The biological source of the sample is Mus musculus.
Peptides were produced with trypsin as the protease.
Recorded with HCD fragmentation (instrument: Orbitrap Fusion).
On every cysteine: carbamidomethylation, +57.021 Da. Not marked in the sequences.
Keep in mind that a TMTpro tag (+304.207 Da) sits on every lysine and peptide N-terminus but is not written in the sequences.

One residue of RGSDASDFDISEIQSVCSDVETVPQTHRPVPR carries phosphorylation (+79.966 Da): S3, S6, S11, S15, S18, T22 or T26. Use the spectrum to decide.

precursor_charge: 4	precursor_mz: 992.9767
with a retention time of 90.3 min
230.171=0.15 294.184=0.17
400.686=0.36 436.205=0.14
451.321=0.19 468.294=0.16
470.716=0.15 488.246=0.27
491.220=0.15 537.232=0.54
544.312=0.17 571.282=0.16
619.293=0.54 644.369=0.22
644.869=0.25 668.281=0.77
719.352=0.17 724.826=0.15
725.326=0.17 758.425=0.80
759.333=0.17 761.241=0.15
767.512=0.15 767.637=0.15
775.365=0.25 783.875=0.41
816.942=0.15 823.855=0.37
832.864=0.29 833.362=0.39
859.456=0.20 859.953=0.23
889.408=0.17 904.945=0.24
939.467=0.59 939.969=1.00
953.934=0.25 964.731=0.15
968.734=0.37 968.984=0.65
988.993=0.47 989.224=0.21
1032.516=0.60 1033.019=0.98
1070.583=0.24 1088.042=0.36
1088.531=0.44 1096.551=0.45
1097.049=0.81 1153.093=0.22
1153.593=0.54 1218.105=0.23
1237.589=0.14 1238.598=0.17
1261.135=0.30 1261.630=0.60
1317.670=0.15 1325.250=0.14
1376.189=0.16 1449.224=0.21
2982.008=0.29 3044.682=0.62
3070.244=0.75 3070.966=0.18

S3, not S6, is consistent with b4++ at 400.686 and b5++ at 436.205. Evidence: b4++ at 400.686, b7++ at 537.232 and b9++ at 668.281. Fits S3. Does not fit S11. b7++ at 537.232, b9++ at 668.281 and y18++ at 1032.516 can be explained by S3 but not by S15. Modified at S3: RGS(ph)DASDFDISEIQSVCSDVETVPQTHRPVPR.

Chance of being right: 0.99
Fragment assignments: 939.97 -> y16++ 13C | 1033.02 -> y18++ 13C | 1097.05 -> y19++ 13C | 758.43 -> y13++ | 668.28 -> b9++ | 1261.63 -> y22++ 13C | 1032.52 -> y18++ | 939.47 -> y16++ | 1153.59 -> y20++ 13C | 537.23 -> b7++ | 619.29 -> b9-H3PO4++ | 988.99 -> y17++ | 1096.55 -> y19++ | 783.88 -> b12-H3PO4++ | 833.36 -> b12++ 13C | 823.86 -> b12-H2O++ | 400.69 -> b4++ | 1088.04 -> y19-NH3++ | 1261.14 -> y22++ | 832.86 -> b12++ | 488.25 -> b7-H3PO4++ | 644.87 -> y11++ 13C | 1070.58 -> y9-NH3+ | 859.95 -> y15++ 13C | 1153.09 -> y20++ | 644.37 -> y11++ | 859.46 -> y15++ | 889.41 -> b13++ | 544.31 -> y9++ | 759.33 -> b11-H2O++ | 725.33 -> b10++ 13C | 294.18 -> b3-H3PO4++ | 1238.60 -> b9-H3PO4+ 13C | 719.35 -> b11-H3PO4++ | 468.29 -> y4+ | 724.83 -> b10++ | 470.72 -> b6-H2O++ | 1317.67 -> y23++ | 1237.59 -> b9-H3PO4+ | 436.21 -> b5++